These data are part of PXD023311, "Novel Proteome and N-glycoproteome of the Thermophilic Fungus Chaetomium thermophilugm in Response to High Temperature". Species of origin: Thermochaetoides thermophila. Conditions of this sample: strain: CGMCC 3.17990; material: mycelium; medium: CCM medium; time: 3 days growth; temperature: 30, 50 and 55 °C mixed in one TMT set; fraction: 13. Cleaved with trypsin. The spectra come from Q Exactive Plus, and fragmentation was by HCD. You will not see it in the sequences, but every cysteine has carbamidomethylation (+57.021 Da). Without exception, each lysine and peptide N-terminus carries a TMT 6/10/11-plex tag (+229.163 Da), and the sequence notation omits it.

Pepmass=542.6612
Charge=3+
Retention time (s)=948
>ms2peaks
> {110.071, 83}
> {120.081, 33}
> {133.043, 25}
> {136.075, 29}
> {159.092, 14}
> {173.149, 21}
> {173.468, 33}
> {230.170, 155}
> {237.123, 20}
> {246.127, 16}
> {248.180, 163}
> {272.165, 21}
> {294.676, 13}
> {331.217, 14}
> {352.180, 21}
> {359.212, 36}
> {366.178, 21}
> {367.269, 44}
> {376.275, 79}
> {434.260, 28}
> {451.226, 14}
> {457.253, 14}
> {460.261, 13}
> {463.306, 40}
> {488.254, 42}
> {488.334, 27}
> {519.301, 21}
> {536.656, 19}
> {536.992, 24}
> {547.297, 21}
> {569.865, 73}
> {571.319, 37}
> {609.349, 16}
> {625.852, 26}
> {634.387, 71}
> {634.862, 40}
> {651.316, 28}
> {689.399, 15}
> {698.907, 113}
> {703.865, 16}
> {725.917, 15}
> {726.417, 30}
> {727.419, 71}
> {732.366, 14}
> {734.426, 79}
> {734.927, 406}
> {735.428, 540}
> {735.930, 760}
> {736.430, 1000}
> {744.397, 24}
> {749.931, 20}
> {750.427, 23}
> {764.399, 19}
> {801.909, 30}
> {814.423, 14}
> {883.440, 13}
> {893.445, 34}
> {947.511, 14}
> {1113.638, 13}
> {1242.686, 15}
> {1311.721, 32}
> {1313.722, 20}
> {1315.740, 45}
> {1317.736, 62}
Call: EEYLEKK
Confidence: 0.90
Mods: only the fixed ones
Molecular formula: C66[13C]12H127N12[15N]3O21
Precursor error: -1.7 ppm
Backbone bonds with an ion: 6 of 6
Protein match: 60S ribosomal protein L10-like protein (CTHT_0063830, G0SEI1)
Precursor neutral mass: 1624.962 Da
Ion assignments: 136.075: immonium Y | 230.170: intact tag | 331.217: a_1 | 359.212: b_1 | 367.269: y_2^2 | 376.275: y_1 | 460.261: a_2 | 488.254: b_2 | 488.334: y_4^2 | 536.656: prec-H2O^3 | 536.992: prec-NH3^3 | 569.865: y_5^2 | 625.852: b_6^2 | 634.387: y_6^2 | 651.316: b_3 | 764.399: b_4 | 893.445: b_5